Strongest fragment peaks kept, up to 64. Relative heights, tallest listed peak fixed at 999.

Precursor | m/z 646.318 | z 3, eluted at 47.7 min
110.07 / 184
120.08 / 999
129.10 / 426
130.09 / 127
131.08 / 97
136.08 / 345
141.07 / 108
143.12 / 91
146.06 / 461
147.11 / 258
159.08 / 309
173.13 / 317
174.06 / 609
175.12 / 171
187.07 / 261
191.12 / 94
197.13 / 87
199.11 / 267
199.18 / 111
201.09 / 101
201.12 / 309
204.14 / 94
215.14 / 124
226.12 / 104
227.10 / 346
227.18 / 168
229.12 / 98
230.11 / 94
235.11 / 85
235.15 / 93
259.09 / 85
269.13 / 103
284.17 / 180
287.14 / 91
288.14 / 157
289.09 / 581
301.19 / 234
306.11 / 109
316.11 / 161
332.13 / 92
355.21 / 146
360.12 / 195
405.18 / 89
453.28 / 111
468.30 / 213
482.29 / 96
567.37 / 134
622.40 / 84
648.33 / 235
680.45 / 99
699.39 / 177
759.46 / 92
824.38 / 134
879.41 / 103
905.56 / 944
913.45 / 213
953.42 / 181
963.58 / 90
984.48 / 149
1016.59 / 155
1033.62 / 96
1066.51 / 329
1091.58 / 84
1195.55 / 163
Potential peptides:
1. (+42.01)-MDAEEGTQQPQLVLAHK (very strong)
PTMs: acetylation on the N-terminus
Calculated mass: 1935.9360 Da
Matched intensity: 41%
Backbone bonds with an ion: 10 of 16
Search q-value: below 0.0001
Neutral mass: 1935.932 Da
Residues the ladder does not order: E4-Q8, P10-Q11, L12-V13
Matched peaks: immonium H at 110.07; y1-H2O at 129.10; y1-NH3 at 130.09; a1 at 146.06; y1 at 147.11; b1 at 174.06; int(GTQ-H2O) at 269.13; y2 at 284.17; int(GTQ) at 287.14; b2 at 289.09; int(DAE) at 316.11; a3 at 332.13; y3 at 355.21; b3 at 360.12; y8²⁺ at 453.28; y4 at 468.30; int(PQLVLA) at 622.40; y6 at 680.45; y8 at 905.56; y9-NH3 at 1016.59; y9 at 1033.62

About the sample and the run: The peptides come from proteins digested with trypsin. Fragmentation: HCD.